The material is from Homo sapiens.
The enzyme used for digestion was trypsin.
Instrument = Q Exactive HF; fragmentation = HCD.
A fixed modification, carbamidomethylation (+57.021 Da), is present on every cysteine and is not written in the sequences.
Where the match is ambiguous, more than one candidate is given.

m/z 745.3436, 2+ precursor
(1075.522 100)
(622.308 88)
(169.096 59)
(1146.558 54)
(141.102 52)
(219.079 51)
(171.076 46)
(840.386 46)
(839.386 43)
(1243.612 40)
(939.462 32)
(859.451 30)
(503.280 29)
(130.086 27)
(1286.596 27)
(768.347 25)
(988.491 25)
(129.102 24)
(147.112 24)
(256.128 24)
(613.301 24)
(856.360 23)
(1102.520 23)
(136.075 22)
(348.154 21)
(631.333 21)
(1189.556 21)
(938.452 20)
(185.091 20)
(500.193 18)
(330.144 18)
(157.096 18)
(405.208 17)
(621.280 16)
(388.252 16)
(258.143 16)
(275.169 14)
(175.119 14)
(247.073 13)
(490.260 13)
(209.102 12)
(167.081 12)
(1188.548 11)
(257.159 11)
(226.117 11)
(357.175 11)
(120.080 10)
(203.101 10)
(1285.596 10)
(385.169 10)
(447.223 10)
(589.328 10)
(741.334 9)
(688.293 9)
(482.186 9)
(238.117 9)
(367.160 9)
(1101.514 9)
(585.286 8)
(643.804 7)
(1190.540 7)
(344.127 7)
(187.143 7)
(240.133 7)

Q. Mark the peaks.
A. 129.102: y1-H2O, 130.086: y1-NH3, 141.102: internal PA-CO, 147.112: y1, 169.096: internal PA, 219.079: a2, 238.117: internal PAS-H2O, 247.073: b2, 256.128: internal PAS, 257.159: y2-H2O, 258.143: y2-NH3, 275.169: y2, 344.127: b3, 357.175: internal DLQ, 385.169: internal PASE, 388.252: y3, 500.193: internal PASED, 503.280: y4, 613.301: y11-H2O 2+, 622.308: y11 2+, 631.333: y5, 859.451: y7, 988.491: y8, 1075.522: y9, 1146.558: y10, 1243.612: y11

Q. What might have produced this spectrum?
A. DMPASEDLQDLQK
Confidence: 0.99

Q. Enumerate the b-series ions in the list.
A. b2 and b3.

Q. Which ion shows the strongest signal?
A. The ion y9 gives the peak at m/z 1075.522; it corresponds to the last 9 residues (SEDLQDLQK), charge 1+.